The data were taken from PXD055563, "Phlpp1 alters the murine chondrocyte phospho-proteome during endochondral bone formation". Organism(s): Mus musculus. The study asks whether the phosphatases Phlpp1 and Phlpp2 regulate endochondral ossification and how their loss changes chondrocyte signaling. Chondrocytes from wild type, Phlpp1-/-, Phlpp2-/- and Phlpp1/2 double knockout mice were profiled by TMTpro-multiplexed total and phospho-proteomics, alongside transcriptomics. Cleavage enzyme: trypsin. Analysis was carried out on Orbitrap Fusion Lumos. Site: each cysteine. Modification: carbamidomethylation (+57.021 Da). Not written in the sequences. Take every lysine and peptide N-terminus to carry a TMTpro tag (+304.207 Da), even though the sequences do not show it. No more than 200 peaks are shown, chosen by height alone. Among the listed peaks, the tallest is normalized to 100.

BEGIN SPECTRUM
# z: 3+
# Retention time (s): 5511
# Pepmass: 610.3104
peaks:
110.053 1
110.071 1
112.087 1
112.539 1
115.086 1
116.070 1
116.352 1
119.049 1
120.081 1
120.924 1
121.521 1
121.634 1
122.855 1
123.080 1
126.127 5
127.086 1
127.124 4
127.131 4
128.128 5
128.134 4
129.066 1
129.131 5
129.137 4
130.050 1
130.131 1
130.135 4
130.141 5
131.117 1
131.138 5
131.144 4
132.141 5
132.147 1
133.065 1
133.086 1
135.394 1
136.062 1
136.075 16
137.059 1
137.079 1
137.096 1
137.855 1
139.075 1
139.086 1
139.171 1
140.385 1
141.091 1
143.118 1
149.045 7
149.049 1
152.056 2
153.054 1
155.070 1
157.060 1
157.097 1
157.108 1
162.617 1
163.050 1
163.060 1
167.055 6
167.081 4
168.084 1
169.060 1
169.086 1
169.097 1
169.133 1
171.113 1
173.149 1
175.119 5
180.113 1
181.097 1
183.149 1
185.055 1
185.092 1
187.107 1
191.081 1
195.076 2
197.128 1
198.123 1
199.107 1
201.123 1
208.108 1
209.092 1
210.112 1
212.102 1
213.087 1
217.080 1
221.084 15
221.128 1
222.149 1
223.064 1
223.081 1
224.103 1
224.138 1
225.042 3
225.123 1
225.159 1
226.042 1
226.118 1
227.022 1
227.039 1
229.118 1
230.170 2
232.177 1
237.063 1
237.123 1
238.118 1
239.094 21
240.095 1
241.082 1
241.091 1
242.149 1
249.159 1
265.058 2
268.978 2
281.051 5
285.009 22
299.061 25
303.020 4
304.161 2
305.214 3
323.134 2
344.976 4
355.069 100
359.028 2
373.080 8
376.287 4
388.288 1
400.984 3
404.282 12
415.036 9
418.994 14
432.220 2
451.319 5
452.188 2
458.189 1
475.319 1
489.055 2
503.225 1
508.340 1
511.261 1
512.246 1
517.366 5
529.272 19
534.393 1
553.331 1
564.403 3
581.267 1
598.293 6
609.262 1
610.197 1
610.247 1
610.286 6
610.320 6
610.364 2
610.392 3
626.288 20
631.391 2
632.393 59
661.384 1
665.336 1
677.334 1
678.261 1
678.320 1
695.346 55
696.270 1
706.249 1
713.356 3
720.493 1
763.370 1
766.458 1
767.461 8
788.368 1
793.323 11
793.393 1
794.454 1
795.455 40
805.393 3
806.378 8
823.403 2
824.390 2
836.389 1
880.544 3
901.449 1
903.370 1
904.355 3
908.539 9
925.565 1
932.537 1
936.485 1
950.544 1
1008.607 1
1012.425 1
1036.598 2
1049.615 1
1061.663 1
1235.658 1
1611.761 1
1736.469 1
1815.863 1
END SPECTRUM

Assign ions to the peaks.
175.119 y1, 304.161 y2, 432.220 y3, 529.272 y4, 696.270 y5, 793.323 y6, 404.282 b1, 517.366 b2, 632.393 b3, 795.455 b4, 908.539 b5, 1036.598 b6, 157.108 y1-H2O, 511.261 y4-H2O, 512.246 y4-NH3, 598.293 y5-H3PO4, 678.261 y5-H2O, 695.346 y6-H3PO4, 823.403 y7-H3PO4, 903.370 y7-H2O, 904.355 y7-NH3, 452.188 y7-H2O++, 936.485 y8-H3PO4, 376.287 a1, 767.461 a4, 880.544 a5, 1008.607 a6, 198.123 int QP-CO, 201.123 int LD-CO, 226.118 int QP, 229.118 int LD, 237.063 int PS(+79.97)-CO, 242.149 int IQ, 265.058 int PS(+79.97), 112.087 Imm-R-NH3, 136.075 Imm-Y, 305.214 tag ion, 126.127 reporter, 127.124 reporter, 127.131 reporter, 128.128 reporter, 128.134 reporter, 129.131 reporter, 129.137 reporter, 130.131 reporter, 130.135 reporter, 130.141 reporter, 131.138 reporter, 131.144 reporter, 132.141 reporter, 132.147 reporter, 137.079 Imm-Y 13C

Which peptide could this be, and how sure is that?
VLDYIQPS(+79.97)PQER (0.99)

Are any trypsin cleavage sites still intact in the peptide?
None were missed.

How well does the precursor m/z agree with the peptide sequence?
The deviation from the calculated m/z of 610.3104 is +0.1 ppm.